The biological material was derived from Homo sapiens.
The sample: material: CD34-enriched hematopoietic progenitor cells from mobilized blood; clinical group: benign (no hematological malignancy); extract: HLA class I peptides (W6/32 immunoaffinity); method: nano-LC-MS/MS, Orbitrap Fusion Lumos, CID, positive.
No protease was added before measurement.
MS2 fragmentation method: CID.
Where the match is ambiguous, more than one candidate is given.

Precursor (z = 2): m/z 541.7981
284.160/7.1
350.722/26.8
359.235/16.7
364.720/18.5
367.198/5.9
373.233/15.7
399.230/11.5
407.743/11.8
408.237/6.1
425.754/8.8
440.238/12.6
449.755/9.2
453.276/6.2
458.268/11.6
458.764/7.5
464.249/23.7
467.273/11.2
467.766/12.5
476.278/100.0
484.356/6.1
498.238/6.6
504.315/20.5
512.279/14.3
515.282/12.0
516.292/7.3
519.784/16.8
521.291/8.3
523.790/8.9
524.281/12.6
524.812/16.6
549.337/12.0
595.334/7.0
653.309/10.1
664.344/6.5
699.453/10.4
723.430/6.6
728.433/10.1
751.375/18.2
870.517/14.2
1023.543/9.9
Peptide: RRVHPVSTM
ID confidence: 90%
Could also be: n/a
Monoisotopic mass: 1081.5815 Da | Precursor mass error: +0.2 ppm | Backbone bonds with an ion: 3 of 8 | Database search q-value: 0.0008 | Order not fixed by the main ion series: R1-H4, P5-V6, S7-T8
Fragment annotation:
- 549.337: b4
- 373.233: b6++
- 467.273: b8++
- 653.309: y6-H2O
- 728.433: b6-NH3
- 364.720: b6-NH3++
- 407.743: b7-H2O++
- 408.237: b7-NH3++
- 458.268: b8-H2O++
- 458.764: b8-NH3++
- 284.160: internal PVS
Likely co-fragmented peptide: GRGNPIKVSR/2 at m/z 542.32, with b6 595.334, y6 699.453, b7 723.430, y8 870.517